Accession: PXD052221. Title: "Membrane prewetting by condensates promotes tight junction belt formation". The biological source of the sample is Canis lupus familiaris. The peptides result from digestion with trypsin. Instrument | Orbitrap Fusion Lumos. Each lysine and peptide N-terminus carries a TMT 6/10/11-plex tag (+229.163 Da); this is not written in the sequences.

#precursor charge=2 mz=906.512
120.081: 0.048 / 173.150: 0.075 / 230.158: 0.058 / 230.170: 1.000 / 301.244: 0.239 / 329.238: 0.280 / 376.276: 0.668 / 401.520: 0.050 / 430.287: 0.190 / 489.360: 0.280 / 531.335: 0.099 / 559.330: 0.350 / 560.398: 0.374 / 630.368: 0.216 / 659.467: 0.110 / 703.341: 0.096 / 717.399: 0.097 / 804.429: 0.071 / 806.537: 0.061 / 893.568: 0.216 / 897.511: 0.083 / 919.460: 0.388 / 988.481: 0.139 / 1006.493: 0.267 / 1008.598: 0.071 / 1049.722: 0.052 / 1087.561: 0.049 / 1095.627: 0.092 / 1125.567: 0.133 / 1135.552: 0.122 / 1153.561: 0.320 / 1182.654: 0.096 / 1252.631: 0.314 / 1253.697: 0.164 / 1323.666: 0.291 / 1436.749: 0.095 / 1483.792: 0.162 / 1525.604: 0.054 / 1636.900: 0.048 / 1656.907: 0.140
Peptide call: VTEASSDSFVAIK - 0.99
Mods: only the fixed ones
Elemental formula: C75[13C]8H136N16[15N]2O26
Theoretical neutral mass: 1811.0082 Da
Matched intensity: 92%
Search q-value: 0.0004
Protein match: UBX domain-containing protein 4 (UBXN4, A0A8C0SKX6)
Position in protein: 45-57
Precursor neutral mass: 1811.009 Da
Stretches of unproven order: none
Peak labels:
120.081 imm(F)
230.170 tag ion
301.244 a1
329.238 b1
376.276 y1
430.287 b2
489.360 y2
531.335 a3
559.330 b3
560.398 y3
630.368 b4
659.467 y4
717.399 b5
804.429 b6
806.537 y5
893.568 y6
897.511 precursor-H2O^2+
919.460 b7
988.481 b8-H2O
1006.493 b8
1008.598 y7
1095.627 y8
1125.567 a9
1135.552 b9-H2O
1153.561 b9
1182.654 y9
1252.631 b10
1253.697 y10
1323.666 b11
1436.749 b12
1483.792 y12